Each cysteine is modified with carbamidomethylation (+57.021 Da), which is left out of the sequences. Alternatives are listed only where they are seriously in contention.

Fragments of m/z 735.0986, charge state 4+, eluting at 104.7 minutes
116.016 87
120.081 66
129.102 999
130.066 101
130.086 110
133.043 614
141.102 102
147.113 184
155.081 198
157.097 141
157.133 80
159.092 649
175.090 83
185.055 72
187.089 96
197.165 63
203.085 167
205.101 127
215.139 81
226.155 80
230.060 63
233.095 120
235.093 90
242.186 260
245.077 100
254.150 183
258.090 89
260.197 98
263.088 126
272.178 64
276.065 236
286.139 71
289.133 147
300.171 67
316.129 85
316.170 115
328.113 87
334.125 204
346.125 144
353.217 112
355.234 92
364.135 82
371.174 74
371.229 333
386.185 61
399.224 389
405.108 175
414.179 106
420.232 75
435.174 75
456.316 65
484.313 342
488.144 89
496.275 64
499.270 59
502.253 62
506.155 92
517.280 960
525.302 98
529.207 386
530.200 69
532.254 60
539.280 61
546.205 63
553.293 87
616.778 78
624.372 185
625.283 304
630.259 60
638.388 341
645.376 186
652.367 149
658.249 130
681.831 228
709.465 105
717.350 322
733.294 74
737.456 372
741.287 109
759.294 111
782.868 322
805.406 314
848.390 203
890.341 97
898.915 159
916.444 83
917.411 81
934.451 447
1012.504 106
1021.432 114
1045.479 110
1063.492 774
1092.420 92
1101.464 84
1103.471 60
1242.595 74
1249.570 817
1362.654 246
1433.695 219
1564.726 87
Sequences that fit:
#1 LKELPGVCN[Deamidated]ETMMALWEECKPCLK (98%)
PTMs: deamidation on N9
Calculated monoisotopic mass: 2936.3615 Da
Intensity explained: 82%
Bonds covered: 20 of 23
Fragment assignments: {"y1": 147.113, "y2": 260.197, "y3": 420.232, "y4": 517.280, "y5": 645.376, "y6": 805.406, "y7": 934.451, "y8": 1063.492, "y8 2+": 532.254, "y9": 1249.570, "y9 2+": 625.283, "y10": 1362.654, "y10 2+": 681.831, "y11": 1433.695, "y11 2+": 717.350, "y12": 1564.726, "y12 2+": 782.868, "y13 2+": 848.390, "y14 2+": 898.915, "b2": 242.186, "b3": 371.229, "b4": 484.313, "b6": 638.388, "b7": 737.456, "b9": 1012.504, "b11": 1242.595, "y1-H2O": 129.102, "y1-NH3": 130.086, "y4-H2O": 499.270, "y7-H2O": 916.444, "y8-H2O": 1045.479, "y9-NH3 2+": 616.778, "b3-H2O": 353.217, "a4": 456.316, "a7": 709.465, "int PG": 155.081, "int GV": 157.097, "int MA-CO": 175.090, "int MA": 203.085, "int TM-CO": 205.101, "int KP": 226.155, "int TM": 233.095, "int MM-CO": 235.093, "int N[Deamidated]E": 245.077, "int PGV": 254.150, "int PC": 258.090, "int MM": 263.088, "int LW-CO": 272.178, "int CN[Deamidated]": 276.065, "int CK": 289.133, "int LW": 300.171, "int WE": 316.129, "int MAL": 316.170, "int N[Deamidated]ET-H2O": 328.113, "int MMA": 334.125, "int N[Deamidated]ET": 346.125, "int TMM": 364.135, "int PCL": 371.174, "int CKP": 386.185, "int CN[Deamidated]E": 405.108, "int PGVC": 414.179, "int TMMA": 435.174, "int CN[Deamidated]ET": 506.155, "int PGVCN[Deamidated]": 529.207, "int PGVCN[Deamidated]E": 658.249, "immonium C(cam)": 133.043, "immonium W": 159.092}

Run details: Sample organism: Homo sapiens. Sample details: material: urine; method: Orbitrap Exploris 480, FAIMS 3 compensation voltages, 180 min gradient. Proteins were proteolysed with trypsin. The experiment used HCD for fragmentation.